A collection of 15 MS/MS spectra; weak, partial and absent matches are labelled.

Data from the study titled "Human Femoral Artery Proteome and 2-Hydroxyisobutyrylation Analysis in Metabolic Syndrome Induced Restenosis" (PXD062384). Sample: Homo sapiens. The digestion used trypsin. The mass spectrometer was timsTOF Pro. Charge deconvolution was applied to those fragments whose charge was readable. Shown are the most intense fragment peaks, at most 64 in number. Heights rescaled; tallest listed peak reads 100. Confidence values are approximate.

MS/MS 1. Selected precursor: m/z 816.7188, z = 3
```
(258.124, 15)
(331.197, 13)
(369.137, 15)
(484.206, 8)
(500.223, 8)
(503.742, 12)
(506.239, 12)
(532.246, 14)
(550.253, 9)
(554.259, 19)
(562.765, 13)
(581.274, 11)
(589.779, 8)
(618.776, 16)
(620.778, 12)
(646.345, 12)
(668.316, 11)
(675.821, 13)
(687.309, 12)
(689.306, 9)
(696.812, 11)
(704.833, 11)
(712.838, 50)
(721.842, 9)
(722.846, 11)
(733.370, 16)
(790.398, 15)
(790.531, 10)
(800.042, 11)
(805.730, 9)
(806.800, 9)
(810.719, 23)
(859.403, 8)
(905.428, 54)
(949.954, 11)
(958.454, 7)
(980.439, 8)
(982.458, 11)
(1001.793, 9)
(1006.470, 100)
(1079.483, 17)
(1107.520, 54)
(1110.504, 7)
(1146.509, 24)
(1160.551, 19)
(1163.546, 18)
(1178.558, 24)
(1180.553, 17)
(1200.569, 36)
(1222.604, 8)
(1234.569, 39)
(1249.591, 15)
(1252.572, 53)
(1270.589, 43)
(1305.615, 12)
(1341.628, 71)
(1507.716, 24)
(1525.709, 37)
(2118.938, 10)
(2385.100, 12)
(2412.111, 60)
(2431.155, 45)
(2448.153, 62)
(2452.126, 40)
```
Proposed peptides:
1) QQEKPEGAETTAATTN(deam)GSLSDPSK (0.99)
Modified residues: deamidation on N16
Monoisotopic mass: 2447.1300 Da
Bonds covered: 12 of 23
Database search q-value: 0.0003
Taxon: Homo sapiens
Stretches of unproven order: Q2-T10, S20-D21, P22-K24
Fragment assignments:
- 1006.470: y10
- 1341.628: b13
- 2448.153: precursor
- 905.428: y9
- 1107.520: y11
- 1252.572: b12-H2O
- 712.838: b14-H2O²⁺
- 1270.589: b12
- 1525.709: b15-H2O
- 1178.558: y12
- 810.719: precursor-H2O³⁺
- 1160.551: y23²⁺
- 554.259: y11²⁺
- 733.370: y7
- 1249.591: y13
- 790.398: y8
- 369.137: b3-NH3
- 258.124: y5-H2O²⁺
- 675.821: y14²⁺
- 331.197: y3
- 503.742: y10²⁺
- 646.345: y6
- 581.274: y12-NH3²⁺
- 721.842: b14²⁺
- 980.439: b9-NH3
- 484.206: int. PEGAE
- 589.779: y12²⁺
- 958.454: b19²⁺

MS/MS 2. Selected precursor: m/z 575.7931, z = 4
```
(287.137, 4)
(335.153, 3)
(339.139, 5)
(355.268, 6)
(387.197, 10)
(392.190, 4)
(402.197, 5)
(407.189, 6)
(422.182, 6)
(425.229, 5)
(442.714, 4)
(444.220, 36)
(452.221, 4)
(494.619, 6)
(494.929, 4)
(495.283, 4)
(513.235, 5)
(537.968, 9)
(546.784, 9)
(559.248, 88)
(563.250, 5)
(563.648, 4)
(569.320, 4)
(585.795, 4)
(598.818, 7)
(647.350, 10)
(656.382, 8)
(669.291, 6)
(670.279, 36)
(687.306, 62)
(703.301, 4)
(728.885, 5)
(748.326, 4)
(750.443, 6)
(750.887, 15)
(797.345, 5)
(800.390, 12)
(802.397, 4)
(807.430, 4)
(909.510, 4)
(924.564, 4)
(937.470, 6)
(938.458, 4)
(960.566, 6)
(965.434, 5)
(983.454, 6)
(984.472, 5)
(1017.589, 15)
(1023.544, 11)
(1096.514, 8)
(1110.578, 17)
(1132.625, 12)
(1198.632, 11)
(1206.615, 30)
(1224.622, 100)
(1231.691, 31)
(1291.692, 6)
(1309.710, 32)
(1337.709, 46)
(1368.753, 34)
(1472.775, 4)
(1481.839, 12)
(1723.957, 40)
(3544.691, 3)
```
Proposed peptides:
1) KLISVDTEHSNIYLQN(deam)GPDR (0.99)
Modified residues: deamidation on N16
Monoisotopic mass: 2299.1444 Da
Bonds covered: 10 of 19
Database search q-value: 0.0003
Taxon: Homo sapiens
Stretches of unproven order: K1-I3, S4-H9, P18-R20
Fragment assignments:
- 1224.622: b11
- 559.248: y5
- 687.306: y6
- 1337.709: b12
- 444.220: y4
- 670.279: y6-NH3
- 1309.710: a12
- 1206.615: b11-H2O
- 1110.578: b10
- 750.887: b13²⁺
- 800.390: y7
- 1023.544: b9
- 387.197: y3
- 546.784: b10-H2O²⁺
- 669.291: y6-H2O
- 355.268: b3
- 339.139: int. HSN
- 392.190: y7-NH3²⁺
- 807.430: b14²⁺
- 335.153: y6-H2O²⁺

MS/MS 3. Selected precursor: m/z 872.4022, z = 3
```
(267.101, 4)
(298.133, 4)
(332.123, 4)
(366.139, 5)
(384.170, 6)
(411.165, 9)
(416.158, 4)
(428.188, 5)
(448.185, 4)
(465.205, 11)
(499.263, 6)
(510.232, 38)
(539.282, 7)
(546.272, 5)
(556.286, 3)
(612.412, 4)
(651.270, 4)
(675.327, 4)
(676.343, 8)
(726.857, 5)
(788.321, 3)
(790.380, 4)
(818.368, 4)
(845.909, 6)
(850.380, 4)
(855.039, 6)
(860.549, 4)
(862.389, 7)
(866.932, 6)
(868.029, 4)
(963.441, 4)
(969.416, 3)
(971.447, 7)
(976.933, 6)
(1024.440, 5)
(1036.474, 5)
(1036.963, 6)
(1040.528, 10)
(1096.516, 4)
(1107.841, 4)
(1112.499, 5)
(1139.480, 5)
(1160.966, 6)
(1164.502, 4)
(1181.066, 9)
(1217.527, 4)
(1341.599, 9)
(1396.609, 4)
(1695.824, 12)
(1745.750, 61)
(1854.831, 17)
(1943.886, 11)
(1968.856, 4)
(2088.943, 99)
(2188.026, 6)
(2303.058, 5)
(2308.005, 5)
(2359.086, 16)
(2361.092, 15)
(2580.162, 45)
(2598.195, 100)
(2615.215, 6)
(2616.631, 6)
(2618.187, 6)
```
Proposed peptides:
1) QQGNVFSC(cam)SVMHEALHNHYTQK (0.90)
Modified residues: carbamidomethylation on C8
Monoisotopic mass: 2614.1805 Da
Bonds covered: 10 of 21
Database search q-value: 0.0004
Stretches of unproven order: G3-N4, C8-E13, L15-H16, Y19-K22
Fragment assignments:
- 2088.943: y17
- 510.232: b5-NH3
- 1854.831: y15
- 2359.086: y20
- 1040.528: y8
- 411.165: b4-NH3
- 676.343: y5
- 971.447: y16²⁺
- 539.282: y4
- 2188.026: y18
- 428.188: b4
- 1036.474: y17-NH3²⁺
- 790.380: y6
- 556.286: y9²⁺

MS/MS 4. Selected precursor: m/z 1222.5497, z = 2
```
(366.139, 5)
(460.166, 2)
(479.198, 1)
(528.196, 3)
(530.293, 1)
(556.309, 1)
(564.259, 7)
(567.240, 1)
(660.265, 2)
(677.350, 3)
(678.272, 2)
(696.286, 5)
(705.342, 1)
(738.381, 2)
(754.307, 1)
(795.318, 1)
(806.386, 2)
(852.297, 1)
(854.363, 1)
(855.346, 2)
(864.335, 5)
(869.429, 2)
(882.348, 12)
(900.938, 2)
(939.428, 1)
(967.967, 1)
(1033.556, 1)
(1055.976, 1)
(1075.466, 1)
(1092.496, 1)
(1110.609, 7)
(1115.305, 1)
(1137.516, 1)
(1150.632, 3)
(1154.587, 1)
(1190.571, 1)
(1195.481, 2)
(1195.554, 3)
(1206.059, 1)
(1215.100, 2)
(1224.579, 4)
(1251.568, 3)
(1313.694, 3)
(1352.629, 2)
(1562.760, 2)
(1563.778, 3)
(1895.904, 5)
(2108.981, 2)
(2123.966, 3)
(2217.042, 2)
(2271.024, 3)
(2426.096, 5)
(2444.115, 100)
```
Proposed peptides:
1) ATYSSGEGEPLTGDATTELSQDSK (0.90)
Modified residues: none
Monoisotopic mass: 2443.0874 Da
Bonds covered: 9 of 23
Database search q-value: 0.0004
Taxon: Homo sapiens
Stretches of unproven order: A1-Y3, S4-G6, G8-E9, P10-L11, G13-T17, S20-K24
Fragment assignments:
- 2444.115: precursor
- 882.348: b9
- 564.259: y5
- 864.335: b9-H2O
- 696.286: b7
- 677.350: y6
- 1251.568: y12
- 678.272: b7-H2O
- 1352.629: y13
- 806.386: y7
- 2108.981: y21
- 1562.760: y15
- 1092.496: b11
- 939.428: y18²⁺
- 567.240: b6

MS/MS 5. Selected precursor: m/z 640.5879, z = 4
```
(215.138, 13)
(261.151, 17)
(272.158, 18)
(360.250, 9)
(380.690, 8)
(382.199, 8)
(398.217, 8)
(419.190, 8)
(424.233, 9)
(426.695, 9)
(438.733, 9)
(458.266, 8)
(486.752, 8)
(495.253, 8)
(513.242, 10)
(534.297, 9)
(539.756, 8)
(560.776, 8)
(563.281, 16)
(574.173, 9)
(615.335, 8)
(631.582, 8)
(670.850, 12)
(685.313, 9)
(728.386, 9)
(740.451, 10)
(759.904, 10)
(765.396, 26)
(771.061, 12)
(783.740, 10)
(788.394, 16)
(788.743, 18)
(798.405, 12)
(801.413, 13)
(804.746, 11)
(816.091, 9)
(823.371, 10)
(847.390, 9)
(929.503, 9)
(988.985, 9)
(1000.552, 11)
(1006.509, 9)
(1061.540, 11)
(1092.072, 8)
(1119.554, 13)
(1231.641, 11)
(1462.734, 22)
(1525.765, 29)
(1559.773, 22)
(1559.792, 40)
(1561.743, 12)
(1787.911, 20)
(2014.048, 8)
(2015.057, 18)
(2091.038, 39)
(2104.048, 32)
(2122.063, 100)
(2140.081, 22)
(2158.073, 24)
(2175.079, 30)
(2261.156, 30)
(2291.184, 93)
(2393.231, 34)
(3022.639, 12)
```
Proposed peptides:
1) LTGIPK(hex)DLPETLNELHLDHNK (0.85)
2) none of these (0.15)
Modified residues: a hexose on K6
Monoisotopic mass: 2558.3228 Da
Bonds covered: 13 of 20
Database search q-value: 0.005
Taxon: Homo sapiens
Stretches of unproven order: P5-K6, D7-L8, E10-L12, N13-E14, H16-L17, N20-K21
Fragment assignments:
- 2175.079: y17
- 2158.073: y17-NH3
- 1462.734: y12
- 1559.773: y13
- 1787.911: y15
- 272.158: b3
- 261.151: y2
- 1119.554: y9
- 215.138: b2
- 1000.552: b8
- 513.242: y4
- 816.091: y20³⁺
- 438.733: y7²⁺
- 382.199: y6²⁺
- 398.217: y3

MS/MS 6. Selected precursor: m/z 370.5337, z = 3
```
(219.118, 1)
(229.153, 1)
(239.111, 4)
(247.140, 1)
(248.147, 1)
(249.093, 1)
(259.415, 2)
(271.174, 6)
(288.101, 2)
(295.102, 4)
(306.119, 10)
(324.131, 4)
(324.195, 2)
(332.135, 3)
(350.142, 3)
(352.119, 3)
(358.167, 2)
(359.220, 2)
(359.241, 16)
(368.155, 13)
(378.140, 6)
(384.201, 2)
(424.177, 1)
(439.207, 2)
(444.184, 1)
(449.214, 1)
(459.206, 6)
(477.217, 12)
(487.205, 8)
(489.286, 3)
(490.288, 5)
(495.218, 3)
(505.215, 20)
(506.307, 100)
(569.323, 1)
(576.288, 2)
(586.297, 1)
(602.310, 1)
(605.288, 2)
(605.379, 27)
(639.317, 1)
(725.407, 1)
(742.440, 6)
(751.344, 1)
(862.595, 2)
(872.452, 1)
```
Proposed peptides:
1) HTEHVFALR (0.99)
Modified residues: none
Monoisotopic mass: 1108.5778 Da
Bonds covered: 5 of 8
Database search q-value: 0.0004
Taxon: Homo sapiens
Stretches of unproven order: H1-T2, A7-R9
Fragment assignments:
- 506.307: y4
- 605.379: y5
- 505.215: b4
- 359.241: y3
- 368.155: b3
- 477.217: a4
- 487.205: b4-H2O
- 271.174: y2-NH3
- 742.440: y6
- 239.111: b2
- 350.142: b3-H2O
- 489.286: y4-NH3
- 384.201: int. HVF
- 751.344: b6
- 725.407: y6-NH3

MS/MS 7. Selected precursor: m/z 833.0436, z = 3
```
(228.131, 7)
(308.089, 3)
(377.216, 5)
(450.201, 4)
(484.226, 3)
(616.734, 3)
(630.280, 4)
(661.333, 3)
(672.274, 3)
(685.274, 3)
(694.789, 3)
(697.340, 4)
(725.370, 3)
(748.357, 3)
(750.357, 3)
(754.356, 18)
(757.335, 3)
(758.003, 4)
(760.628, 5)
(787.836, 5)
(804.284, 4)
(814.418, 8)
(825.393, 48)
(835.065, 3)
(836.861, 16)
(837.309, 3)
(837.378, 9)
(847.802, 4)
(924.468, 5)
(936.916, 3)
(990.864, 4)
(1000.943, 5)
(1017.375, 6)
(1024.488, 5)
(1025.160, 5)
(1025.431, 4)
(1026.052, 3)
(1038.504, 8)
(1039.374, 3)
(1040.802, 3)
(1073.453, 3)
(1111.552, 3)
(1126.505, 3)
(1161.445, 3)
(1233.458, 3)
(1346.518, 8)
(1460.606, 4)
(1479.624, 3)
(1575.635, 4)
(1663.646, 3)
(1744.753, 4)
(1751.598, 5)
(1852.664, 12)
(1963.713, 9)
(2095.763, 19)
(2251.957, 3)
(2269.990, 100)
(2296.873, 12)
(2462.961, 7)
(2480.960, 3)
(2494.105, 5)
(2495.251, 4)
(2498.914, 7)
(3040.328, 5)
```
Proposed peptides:
1) VQPGDAGHYTC(cam)MAANVAGSSSTSTK (0.90)
Modified residues: carbamidomethylation on C11
Monoisotopic mass: 2496.1009 Da
Bonds covered: 9 of 24
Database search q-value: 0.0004
Taxon: Homo sapiens
Stretches of unproven order: V1-Q2, P3-D5, A6-G7, H8-A13, S19-K25
Fragment assignments:
- 2269.990: y23
- 825.393: y9
- 754.356: y8
- 836.861: b16²⁺
- 1038.504: y11
- 228.131: b2
- 1000.943: y20²⁺
- 924.468: y10
- 697.340: y7
- 757.335: y23³⁺
- 936.916: y18²⁺
- 2251.957: y23-H2O
- 694.789: b13²⁺
- 1073.453: b22-NH3²⁺

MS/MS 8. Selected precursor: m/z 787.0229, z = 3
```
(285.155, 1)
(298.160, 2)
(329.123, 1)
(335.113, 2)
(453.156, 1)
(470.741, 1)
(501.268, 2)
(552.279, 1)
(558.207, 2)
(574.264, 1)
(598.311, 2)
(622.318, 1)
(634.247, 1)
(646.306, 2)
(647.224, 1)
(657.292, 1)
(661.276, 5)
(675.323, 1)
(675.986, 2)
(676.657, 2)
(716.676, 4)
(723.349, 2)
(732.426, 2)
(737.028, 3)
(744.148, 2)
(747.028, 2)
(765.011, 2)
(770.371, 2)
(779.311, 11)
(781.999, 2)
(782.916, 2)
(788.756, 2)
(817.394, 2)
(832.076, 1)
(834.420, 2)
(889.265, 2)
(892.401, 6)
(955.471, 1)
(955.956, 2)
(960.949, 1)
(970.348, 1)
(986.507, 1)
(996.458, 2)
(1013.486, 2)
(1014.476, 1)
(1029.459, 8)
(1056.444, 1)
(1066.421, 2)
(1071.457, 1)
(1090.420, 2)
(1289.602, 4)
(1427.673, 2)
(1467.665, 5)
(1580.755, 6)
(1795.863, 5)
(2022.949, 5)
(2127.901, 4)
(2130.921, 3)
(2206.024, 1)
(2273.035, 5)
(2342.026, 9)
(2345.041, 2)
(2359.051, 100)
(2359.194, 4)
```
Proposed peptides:
1) C(cys)LNNQQLHFLHIGSC(cam)QDGR (0.85)
2) none of these (0.15)
Modified residues: cysteinylation on C1 and carbamidomethylation on C15
Monoisotopic mass: 2358.0416 Da
Bonds covered: 10 of 18
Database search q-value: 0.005
Taxon: Homo sapiens
Stretches of unproven order: C1-L2, L7-H8, F9-L10, G13-D17, G18-R19
Fragment assignments:
- 2359.051: precursor
- 779.311: y7
- 1029.459: y9
- 892.401: y8
- 1580.755: b12
- 1795.863: y15
- 1467.665: b11
- 2127.901: b17
- 1289.602: y11
- 770.371: y13²⁺
- 834.420: y14²⁺
- 675.323: y17³⁺
- 657.292: b10-NH3²⁺
- 955.471: y16²⁺

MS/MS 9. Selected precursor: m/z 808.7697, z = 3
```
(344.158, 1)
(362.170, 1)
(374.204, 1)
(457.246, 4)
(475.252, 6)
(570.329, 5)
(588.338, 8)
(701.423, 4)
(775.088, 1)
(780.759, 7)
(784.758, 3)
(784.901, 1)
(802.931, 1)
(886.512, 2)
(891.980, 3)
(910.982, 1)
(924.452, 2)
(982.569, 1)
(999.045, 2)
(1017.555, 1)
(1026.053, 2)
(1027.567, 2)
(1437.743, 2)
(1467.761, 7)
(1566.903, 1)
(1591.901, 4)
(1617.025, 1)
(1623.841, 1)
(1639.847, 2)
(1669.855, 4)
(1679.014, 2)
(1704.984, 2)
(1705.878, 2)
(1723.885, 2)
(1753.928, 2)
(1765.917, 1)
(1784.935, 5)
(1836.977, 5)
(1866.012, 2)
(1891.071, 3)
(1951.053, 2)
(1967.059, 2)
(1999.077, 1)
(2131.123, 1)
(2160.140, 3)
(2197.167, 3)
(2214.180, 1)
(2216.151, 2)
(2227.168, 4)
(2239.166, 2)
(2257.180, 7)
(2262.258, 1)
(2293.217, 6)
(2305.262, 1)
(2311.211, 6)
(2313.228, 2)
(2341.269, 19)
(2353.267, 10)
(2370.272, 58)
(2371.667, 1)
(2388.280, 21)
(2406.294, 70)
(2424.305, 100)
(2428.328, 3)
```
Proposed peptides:
1) LPYTIITTPPLK(hex)DFSLWEK (0.20)
2) LPYTIITTPPLKDFSLWEK(hex) (0.05)
3) none of these (0.75)
Fragment assignments (top candidate):
- 2424.305: precursor
- 588.338: b5
- 475.252: b4
- 2293.217: y18-H2O
- 2311.211: y18
- 570.329: b5-H2O
- 1836.977: y14
- 701.423: b6
- 457.246: b4-H2O
- 2197.167: y17-NH3
- 1723.885: y13
- 1026.053: y16²⁺
- 1705.878: y13-H2O
- 924.452: y7
- 2214.180: y17
- 374.204: b3
- 1017.555: y16-NH3²⁺
- 982.569: b9-H2O
- 2131.123: b17-H2O

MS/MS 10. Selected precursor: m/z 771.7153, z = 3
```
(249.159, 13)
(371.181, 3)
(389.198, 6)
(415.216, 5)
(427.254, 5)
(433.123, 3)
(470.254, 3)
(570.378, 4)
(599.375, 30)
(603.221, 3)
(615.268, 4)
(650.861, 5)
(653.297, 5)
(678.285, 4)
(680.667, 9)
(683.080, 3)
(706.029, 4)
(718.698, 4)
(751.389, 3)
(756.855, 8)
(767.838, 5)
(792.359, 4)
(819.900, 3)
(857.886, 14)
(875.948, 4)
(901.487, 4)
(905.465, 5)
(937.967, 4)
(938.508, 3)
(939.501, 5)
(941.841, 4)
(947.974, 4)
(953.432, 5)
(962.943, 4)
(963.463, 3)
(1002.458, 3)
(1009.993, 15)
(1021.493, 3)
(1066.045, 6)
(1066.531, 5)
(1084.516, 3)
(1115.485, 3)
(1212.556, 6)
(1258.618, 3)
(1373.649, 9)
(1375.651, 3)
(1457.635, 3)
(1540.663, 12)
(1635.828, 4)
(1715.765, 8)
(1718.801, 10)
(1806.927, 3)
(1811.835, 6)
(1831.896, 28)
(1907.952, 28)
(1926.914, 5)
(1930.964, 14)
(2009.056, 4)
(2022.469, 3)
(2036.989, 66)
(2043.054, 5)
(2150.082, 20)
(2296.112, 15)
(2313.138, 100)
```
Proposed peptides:
1) YLETGNHWNIFHSDPLIEK (0.99)
Modified residues: none
Monoisotopic mass: 2312.1226 Da
Bonds covered: 11 of 18
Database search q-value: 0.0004
Taxon: Homo sapiens
Stretches of unproven order: G5-N6, H7-N9, I10-F11, S13-D14, I17-K19
Fragment assignments:
- 2313.138: precursor
- 2036.989: y17
- 599.375: y5
- 1907.952: y16
- 2150.082: y18
- 1009.993: y17-H2O²⁺
- 857.886: b14²⁺
- 249.159: a2
- 756.855: b12²⁺
- 1811.835: b15
- 1066.531: y18-H2O²⁺
- 1635.828: y13
- 962.943: b16²⁺
- 1806.927: y15
- 1375.651: b11
- 938.508: y8
- 1115.485: b9

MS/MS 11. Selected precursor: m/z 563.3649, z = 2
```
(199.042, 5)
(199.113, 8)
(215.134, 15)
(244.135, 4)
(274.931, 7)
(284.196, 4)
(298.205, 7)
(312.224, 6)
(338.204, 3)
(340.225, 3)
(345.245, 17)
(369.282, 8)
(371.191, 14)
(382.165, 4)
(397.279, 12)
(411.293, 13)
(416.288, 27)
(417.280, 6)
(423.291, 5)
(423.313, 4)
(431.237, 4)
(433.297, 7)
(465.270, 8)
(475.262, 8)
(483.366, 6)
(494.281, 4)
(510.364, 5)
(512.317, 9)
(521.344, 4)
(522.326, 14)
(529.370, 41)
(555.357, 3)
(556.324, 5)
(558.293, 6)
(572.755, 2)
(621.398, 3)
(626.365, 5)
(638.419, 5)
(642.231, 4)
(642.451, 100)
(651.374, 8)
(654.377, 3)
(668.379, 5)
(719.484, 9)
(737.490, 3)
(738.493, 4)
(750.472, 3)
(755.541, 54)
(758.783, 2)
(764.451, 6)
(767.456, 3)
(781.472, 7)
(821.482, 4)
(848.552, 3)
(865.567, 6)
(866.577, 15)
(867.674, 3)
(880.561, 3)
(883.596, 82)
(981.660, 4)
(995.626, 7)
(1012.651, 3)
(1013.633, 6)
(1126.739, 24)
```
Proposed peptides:
1) LEQLLLAVVK (0.99)
Modified residues: none
Monoisotopic mass: 1124.7169 Da
Bonds covered: 8 of 9
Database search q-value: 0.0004
Taxon: Homo sapiens
Stretches of unproven order: V9-K10
Fragment assignments:
- 642.451: y6
- 883.596: y8
- 755.541: y7
- 529.370: y5
- 416.288: y4
- 345.245: y3
- 866.577: y8-NH3
- 371.191: b3
- 411.293: int. LLLA
- 397.279: int. LLAV
- 781.472: b7
- 995.626: y9-NH3
- 764.451: b7-NH3
- 284.196: int. LAV
- 1012.651: y9
- 880.561: b8

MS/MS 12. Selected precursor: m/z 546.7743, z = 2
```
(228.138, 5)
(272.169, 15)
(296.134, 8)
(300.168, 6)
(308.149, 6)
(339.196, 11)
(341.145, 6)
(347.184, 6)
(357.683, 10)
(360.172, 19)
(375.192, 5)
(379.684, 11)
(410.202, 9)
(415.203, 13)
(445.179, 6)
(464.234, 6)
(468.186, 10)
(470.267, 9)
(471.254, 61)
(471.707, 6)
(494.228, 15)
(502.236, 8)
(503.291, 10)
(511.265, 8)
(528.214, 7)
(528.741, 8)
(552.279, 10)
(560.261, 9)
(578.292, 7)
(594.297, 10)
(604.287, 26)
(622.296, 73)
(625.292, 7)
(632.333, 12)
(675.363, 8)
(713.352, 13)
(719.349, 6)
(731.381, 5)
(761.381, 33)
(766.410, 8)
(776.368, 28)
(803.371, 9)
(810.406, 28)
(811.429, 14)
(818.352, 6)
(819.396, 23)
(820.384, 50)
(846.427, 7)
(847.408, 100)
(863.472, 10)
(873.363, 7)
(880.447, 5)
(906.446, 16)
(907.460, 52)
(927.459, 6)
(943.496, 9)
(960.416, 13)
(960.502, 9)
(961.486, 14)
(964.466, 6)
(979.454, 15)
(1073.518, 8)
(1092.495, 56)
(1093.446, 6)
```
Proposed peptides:
1) GHTPTQPGALN (0.99)
Modified residues: none
Monoisotopic mass: 1091.5360 Da
Bonds covered: 7 of 10
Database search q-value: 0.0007
Taxon: Homo sapiens
Stretches of unproven order: G1-T3, P4-T5
Fragment assignments:
- 847.408: b9
- 622.296: b6
- 471.254: y5
- 776.368: b8
- 604.287: b6-H2O
- 360.172: b7²⁺
- 494.228: b5
- 415.203: b9-H2O²⁺
- 379.684: b8-H2O²⁺
- 594.297: a6
- 552.279: int. PTQPGA
- 960.502: b10
- 296.134: b3
- 719.349: b7
- 880.447: y9-H2O

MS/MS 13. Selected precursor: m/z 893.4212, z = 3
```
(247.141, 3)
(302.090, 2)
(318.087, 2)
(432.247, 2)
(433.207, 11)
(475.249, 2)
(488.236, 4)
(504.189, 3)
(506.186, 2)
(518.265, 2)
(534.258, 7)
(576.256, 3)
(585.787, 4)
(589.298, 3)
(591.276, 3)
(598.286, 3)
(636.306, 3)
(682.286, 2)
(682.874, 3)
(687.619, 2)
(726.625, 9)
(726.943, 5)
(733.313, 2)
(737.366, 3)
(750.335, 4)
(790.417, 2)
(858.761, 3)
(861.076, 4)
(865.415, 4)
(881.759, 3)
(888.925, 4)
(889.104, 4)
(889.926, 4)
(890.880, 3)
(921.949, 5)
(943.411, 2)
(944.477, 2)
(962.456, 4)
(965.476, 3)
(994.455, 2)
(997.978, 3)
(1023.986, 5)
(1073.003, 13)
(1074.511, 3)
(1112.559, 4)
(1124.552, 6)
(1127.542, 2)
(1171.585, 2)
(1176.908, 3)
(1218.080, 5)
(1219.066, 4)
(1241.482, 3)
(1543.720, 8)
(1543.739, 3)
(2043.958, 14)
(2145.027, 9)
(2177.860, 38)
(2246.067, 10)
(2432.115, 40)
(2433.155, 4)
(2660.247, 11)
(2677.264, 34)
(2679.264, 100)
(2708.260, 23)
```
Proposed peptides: none found

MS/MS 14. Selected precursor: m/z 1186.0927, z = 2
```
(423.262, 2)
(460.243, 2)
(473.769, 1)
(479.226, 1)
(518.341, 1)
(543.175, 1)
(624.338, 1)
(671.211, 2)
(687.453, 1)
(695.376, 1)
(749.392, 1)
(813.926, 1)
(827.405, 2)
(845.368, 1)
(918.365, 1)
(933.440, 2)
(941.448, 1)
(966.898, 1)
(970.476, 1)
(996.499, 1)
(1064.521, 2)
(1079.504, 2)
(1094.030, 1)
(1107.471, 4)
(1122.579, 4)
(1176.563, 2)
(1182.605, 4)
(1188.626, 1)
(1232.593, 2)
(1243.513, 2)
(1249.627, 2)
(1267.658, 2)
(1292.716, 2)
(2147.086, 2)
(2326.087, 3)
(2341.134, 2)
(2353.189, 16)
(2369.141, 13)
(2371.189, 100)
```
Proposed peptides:
1) QPGPVTN(deam)GQLQQPTTGAASGGYIK (0.45)
2) none of these (0.55)
Fragment assignments:
- 2371.189: precursor
- 1122.579: y12
- 1249.627: b12
- 423.262: y3
- 1232.593: b12-NH3
- 996.499: y20²⁺
- 624.338: y6
- 695.376: y7
- 749.392: y8-NH3

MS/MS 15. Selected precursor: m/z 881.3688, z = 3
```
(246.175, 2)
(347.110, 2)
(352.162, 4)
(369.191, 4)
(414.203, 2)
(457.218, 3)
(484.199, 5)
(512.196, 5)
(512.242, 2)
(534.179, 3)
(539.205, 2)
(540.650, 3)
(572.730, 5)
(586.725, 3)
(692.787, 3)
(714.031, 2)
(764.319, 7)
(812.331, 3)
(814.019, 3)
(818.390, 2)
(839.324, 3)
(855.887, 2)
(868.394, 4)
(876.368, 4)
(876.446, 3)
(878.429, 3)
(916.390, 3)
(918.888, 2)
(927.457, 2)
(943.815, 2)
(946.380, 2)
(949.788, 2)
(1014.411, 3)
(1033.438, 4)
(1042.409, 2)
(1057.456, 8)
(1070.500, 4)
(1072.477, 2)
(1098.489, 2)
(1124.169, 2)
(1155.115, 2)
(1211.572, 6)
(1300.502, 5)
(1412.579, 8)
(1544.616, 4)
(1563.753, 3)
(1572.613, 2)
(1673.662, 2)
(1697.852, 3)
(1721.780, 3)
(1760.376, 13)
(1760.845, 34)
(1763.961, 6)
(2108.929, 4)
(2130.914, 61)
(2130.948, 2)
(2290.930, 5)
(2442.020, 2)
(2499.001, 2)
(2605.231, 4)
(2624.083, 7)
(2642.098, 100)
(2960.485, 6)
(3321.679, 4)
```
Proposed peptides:
1) FGFC(cam)PMAAHEEIC(cam)TTNEGVMYR + a sodium ion in place of a proton (+21.982 Da) (site open) (0.40)
2) none of these (0.60)
Fragment assignments:
- 2642.098: precursor
- 2130.914: y18
- 1057.456: y18-NH3²⁺
- 1412.579: b12
- 764.319: y19³⁺
- 484.199: a4
- 512.196: b4
- 2290.930: y19
- 1070.500: y9
- 352.162: b3
- 1544.616: a13
- 868.394: y7
- 916.390: y15²⁺
- 812.331: y13²⁺
- 1572.613: b13
- 1673.662: b14